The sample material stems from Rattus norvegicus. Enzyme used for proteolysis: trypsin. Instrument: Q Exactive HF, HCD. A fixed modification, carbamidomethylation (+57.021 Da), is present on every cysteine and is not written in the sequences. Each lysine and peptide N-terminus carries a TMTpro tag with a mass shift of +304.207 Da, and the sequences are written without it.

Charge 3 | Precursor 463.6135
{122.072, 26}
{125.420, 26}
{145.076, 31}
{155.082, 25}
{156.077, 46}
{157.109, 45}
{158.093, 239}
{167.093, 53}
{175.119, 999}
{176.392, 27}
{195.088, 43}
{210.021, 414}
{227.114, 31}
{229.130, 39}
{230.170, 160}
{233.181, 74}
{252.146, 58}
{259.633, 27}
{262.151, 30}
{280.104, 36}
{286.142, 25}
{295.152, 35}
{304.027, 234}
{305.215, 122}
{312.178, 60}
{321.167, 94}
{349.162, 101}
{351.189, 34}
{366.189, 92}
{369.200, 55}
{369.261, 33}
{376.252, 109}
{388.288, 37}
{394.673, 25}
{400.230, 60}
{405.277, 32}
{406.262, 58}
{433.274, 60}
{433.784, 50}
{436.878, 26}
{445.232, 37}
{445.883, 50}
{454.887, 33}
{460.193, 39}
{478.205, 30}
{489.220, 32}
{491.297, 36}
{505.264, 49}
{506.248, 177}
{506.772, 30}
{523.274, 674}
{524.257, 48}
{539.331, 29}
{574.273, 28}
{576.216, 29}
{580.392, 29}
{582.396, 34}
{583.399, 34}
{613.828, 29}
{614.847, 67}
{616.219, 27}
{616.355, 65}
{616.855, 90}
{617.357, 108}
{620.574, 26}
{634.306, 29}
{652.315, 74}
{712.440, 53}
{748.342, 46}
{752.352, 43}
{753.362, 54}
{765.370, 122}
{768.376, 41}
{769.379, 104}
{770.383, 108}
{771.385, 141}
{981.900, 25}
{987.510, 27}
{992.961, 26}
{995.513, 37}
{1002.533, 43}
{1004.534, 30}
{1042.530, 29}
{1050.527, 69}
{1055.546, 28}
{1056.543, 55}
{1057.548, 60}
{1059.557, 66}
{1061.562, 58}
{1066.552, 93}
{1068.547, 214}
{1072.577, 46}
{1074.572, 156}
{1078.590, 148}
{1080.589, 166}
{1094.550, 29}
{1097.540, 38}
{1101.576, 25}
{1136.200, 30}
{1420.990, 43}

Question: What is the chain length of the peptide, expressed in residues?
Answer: Peptide length = 7 residues.

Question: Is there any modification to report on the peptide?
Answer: Nope.

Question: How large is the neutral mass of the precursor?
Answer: 1387.819 Da, from (m/z − 1.00728) × 3.

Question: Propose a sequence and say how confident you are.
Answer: {"KEPGGHR": "firm, 98%"}

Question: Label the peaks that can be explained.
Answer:
175.119	y1
523.274	y5
158.093	y1-NH3
506.248	y5-NH3
305.215	tag ion
349.162	internal PGGH
652.315	y6
312.178	y2
369.200	y3
433.784	b2++
157.109	y1-H2O
295.152	y2-NH3
351.189	y3-H2O
369.261	b1++
539.331	b5++
634.306	y6-H2O

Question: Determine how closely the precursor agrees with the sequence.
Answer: m/z (calc) = 463.6133; error = +0.4 ppm.